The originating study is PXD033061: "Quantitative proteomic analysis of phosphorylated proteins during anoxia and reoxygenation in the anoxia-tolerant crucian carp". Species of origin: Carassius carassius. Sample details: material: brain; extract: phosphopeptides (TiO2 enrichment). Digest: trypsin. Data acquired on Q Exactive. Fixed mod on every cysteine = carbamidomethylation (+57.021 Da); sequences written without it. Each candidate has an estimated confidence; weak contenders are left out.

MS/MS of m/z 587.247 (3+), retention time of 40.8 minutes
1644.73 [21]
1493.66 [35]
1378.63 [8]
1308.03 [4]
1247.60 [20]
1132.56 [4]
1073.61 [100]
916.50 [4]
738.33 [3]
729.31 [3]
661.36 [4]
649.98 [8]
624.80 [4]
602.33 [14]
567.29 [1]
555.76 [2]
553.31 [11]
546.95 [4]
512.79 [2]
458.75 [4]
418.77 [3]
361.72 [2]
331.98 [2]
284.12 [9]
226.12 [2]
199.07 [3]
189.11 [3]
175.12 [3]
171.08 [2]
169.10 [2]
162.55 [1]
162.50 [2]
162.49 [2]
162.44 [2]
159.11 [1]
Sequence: S(ph)VDMDSEGEKPQMVK, strong, 90%
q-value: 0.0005
Peak identities:
* 602.33 = y5+
* 916.50 = y8+
* 458.75 = y8++
* 1132.56 = y10+
* 1247.60 = y11+
* 1378.63 = y12+
* 1493.66 = y13+
* 738.33 = y13-H2O++
* 169.10 = b2-H3PO4+
* 284.12 = b3-H3PO4+